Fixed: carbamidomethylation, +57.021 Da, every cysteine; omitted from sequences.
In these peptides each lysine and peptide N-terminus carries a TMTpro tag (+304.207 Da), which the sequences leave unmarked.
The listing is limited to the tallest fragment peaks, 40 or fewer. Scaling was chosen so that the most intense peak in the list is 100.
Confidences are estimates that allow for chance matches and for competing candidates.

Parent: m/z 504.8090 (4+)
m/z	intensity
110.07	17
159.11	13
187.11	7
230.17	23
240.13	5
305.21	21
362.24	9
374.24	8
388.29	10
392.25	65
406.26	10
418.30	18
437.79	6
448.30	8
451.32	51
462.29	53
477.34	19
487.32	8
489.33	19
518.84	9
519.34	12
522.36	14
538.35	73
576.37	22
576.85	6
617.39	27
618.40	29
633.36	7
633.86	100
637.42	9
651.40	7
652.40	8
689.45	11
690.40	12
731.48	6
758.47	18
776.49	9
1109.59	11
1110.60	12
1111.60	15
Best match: GEKLDDLVSK
Match confidence: secure
PTMs: only the fixed ones
Molecular formula: C71[13C]21H157N15[15N]6O27
Intensity explained: 45%
Bond coverage: 7 of 9
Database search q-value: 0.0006
Measured neutral mass: 2015.207 Da
Order taken from the database: E2-K3
Fragment annotation: 159.11: internal VS-CO, 187.11: internal VS, 305.21: cleaved tag, 362.24: b1+, 451.32: y1+, 462.29: b3++, 518.84: b4++, 538.35: y2+, 633.86: b6++, 637.42: y3+, 690.40: b7++

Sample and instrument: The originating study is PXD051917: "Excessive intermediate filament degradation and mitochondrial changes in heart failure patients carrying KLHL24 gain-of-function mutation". The sample was taken from Homo sapiens. Digestion of the proteins employed trypsin. Fragmentation: HCD; instrument: Orbitrap Exploris 480.